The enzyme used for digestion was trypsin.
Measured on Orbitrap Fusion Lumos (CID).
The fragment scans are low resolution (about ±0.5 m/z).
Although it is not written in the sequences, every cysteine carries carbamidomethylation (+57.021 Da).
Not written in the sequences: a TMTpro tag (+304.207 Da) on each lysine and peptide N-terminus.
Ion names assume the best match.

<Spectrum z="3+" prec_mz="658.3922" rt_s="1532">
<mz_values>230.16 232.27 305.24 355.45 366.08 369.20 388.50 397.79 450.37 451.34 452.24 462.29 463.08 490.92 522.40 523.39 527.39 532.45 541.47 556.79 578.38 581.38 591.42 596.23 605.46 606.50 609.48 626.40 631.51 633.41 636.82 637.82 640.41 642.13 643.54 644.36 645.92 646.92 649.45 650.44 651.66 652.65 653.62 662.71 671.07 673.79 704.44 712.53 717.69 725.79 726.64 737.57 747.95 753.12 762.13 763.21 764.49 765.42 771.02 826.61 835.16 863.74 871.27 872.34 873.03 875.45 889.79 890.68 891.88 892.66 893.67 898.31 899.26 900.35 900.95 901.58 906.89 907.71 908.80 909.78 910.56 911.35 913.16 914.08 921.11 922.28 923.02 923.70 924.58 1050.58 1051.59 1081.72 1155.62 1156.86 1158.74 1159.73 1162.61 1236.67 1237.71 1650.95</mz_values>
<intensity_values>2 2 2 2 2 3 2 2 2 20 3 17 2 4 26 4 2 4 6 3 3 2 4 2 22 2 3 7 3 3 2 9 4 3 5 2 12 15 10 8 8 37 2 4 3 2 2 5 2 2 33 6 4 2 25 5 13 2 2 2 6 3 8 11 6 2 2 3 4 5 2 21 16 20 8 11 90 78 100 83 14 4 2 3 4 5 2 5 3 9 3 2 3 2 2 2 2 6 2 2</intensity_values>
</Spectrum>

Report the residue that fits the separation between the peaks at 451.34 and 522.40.
A difference of 71.06 is observed; it matches alanine (A), residue mass 71.04.

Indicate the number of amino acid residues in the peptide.
The peptide is 10 residues long.

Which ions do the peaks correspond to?
451.34 [y1 +K], 522.40 [y2 +A], 764.49 [y4 +NQ], 892.66 [y5 +Q], 1050.58 [y7 +GT], 1236.67 [y9 +GE], 737.57 [b1 +K], 923.70 [b3 +GE], 462.29 [b3++], 490.92 [b4++ +G], 1081.72 [b5 +T], 541.47 [b5++], 605.46 [b6++ +Q], 726.64 [b8++ +NQ], 762.13 [b9++ +A], 633.41 [y3-NH3], 652.65 [p-H2O+++], 452.24 [y1 isotope], 523.39 [y2 isotope], 765.42 [y4 isotope], 893.67 [y5 isotope], 924.58 [b3 isotope], 1051.59 [y7 isotope], 1237.71 [y9 isotope]

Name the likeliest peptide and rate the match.
KGEGTQNQAK
How sure: 99%

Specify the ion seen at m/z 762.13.
The peak at m/z 762.13 belongs to b9++, i.e. the first 9 residues (KGEGTQNQA), charge 2+.

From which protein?
Ribosome-binding protein 1 (Rrbp1, F1M853), residues 260 to 269.